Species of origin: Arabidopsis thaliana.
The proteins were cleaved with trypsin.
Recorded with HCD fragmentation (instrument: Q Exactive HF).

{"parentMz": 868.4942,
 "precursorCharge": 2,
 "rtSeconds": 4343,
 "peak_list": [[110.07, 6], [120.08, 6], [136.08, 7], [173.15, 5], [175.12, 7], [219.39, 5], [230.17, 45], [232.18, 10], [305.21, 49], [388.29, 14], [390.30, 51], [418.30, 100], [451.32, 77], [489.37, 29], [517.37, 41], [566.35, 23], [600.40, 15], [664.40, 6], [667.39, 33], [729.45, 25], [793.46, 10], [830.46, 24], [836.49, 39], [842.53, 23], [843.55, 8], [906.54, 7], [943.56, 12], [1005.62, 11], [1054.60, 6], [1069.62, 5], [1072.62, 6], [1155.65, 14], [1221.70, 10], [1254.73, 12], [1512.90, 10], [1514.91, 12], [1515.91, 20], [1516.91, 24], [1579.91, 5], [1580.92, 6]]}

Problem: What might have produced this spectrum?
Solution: (tmtpro)-IVM(ox)ELYTDK(tmtpro)
Assignment confidence: firm, 99%
Lower-ranked matches: none in contention

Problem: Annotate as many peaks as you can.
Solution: 136.08 is Y immonium, 305.21 is intact tag, 390.30 is a1, 418.30 is b1, 451.32 is y1, 489.37 is a2, 517.37 is b2, 566.35 is y2, 600.40 is b3-64, 664.40 is b3, 667.39 is y3, 729.45 is b4-64, 830.46 is y4, 836.49 is prec-64^2, 842.53 is b5-64